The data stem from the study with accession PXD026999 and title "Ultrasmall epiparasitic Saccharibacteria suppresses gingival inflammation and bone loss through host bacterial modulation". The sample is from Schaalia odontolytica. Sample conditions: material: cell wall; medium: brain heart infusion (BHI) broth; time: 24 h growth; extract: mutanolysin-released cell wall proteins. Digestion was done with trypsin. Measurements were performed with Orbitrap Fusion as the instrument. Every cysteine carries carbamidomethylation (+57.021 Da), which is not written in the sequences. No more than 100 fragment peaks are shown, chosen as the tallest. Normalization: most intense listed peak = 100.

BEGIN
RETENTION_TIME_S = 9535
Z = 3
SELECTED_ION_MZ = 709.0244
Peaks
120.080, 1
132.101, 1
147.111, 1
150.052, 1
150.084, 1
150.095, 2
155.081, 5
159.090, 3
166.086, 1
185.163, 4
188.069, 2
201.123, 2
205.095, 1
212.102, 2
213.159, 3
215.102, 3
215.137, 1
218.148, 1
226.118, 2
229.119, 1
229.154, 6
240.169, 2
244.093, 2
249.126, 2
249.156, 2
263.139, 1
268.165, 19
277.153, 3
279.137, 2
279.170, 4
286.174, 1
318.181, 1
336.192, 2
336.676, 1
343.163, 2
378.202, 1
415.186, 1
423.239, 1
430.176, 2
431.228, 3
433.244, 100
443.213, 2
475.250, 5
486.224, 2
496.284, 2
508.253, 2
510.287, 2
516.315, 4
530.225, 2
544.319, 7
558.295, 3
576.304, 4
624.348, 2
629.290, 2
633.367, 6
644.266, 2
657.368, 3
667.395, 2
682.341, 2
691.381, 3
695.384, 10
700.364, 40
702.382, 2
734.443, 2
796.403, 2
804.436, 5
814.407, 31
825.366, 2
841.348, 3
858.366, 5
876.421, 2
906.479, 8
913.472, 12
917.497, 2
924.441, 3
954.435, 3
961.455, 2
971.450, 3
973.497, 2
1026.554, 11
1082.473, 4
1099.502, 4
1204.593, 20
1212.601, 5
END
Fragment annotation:
147.111 y(1)
159.090 imm W
201.123 y(2)-NH3
215.102 b(2)
218.148 y(2)
343.163 internal-DNL
443.213 b(4)
475.250 y(5)
530.225 internal-DLDW
629.290 b(5)
682.341 y(7)-H2O
691.381 y(13)++
700.364 y(7)
796.403 y(8)-H2O
814.407 y(8)
841.348 b(7)-NH3
858.366 b(7)
913.472 y(9)
954.435 b(8)-NH3
971.450 b(8)
1026.554 y(10)
1082.473 b(9)-NH3
1099.502 b(9)
1212.601 b(10)
Peptide call: VDLDWDNLQLVNPQGAEAK
Chance of being right: 99%
Mods: none; Molecular formula: C93H145N25O32; Precursor error: +1.2 ppm; Matched intensity: 34%; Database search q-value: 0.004; Measured neutral mass: 2124.051 Da